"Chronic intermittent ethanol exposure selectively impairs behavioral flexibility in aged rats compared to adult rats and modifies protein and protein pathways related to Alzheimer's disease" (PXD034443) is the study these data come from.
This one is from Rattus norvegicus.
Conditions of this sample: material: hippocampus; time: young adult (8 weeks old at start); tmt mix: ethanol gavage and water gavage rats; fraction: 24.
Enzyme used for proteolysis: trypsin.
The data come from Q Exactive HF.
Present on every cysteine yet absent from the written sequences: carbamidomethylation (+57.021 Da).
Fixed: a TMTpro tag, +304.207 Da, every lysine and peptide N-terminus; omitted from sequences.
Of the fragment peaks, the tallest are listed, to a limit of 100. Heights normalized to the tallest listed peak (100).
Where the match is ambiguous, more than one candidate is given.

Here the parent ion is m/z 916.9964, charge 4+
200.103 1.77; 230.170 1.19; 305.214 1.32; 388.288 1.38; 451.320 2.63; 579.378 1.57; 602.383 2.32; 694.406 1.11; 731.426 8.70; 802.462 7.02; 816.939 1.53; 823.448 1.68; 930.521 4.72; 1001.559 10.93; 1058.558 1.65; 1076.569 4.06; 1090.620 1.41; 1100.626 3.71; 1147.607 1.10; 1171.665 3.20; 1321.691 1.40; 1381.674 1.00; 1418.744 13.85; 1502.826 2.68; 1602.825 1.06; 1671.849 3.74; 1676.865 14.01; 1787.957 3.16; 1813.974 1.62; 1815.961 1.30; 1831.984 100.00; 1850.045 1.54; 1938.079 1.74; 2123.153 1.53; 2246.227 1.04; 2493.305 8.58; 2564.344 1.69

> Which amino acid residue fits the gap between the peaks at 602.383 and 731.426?
A gap of 129.043 fits glutamate (E), residue mass 129.043.

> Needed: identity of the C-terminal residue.
Lysine [K].

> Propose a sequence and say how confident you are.
PSLEAQAVAPSGEWSKPPSGSAVEDQK
Estimated confidence: 99%

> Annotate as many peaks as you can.
| m/z | ion |
|---|---|
| 451.320 | y1 |
| 579.378 | y2 |
| 694.406 | y3 |
| 823.448 | y4 |
| 1321.691 | y10 |
| 1418.744 | y11 |
| 1938.079 | y13 |
| 602.383 | b3 |
| 731.426 | b4 |
| 802.462 | b5 |
| 930.521 | b6 |
| 1001.559 | b7 |
| 1100.626 | b8 |
| 1171.665 | b9 |
| 305.214 | tag ion |

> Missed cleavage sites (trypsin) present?
Zero missed sites.

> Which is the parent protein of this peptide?
Protein bassoon (Bsn, O88778), residues 730 to 756.